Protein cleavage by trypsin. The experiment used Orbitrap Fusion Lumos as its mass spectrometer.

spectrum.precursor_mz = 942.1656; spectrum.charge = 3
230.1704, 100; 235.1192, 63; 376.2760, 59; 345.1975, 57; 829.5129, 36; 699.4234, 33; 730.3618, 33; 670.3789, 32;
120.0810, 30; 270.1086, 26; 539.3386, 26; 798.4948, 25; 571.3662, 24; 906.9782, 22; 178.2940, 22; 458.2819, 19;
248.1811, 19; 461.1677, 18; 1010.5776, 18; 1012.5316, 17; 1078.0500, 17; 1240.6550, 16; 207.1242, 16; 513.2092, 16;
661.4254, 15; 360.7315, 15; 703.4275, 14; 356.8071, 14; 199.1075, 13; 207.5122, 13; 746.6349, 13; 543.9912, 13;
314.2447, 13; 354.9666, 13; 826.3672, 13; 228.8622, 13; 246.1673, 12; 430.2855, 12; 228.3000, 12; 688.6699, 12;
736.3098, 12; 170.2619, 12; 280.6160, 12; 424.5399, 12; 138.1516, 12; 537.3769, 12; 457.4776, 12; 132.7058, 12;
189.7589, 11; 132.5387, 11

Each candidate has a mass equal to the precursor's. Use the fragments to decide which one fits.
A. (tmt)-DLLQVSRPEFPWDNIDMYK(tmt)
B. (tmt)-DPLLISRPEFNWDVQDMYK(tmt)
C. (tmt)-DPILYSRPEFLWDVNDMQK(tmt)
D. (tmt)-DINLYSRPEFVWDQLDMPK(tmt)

Answer: A
In terms of matched b and y ions, the counts are 12 for A, 8 for B, 3 for C and 4 for D.

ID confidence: high, 99%
Ions assigned:
120.0810: F immonium
230.1704: cleaved tag
345.1975: b1
376.2760: y1
430.2855: a2
458.2819: b2
513.2092: PWDN internal
539.3386: y2
571.3662: b3
670.3789: y3
699.4234: b4
798.4948: b5
906.9782: b13++
1012.5316: y6
1078.0500: b16++
1240.6550: y18++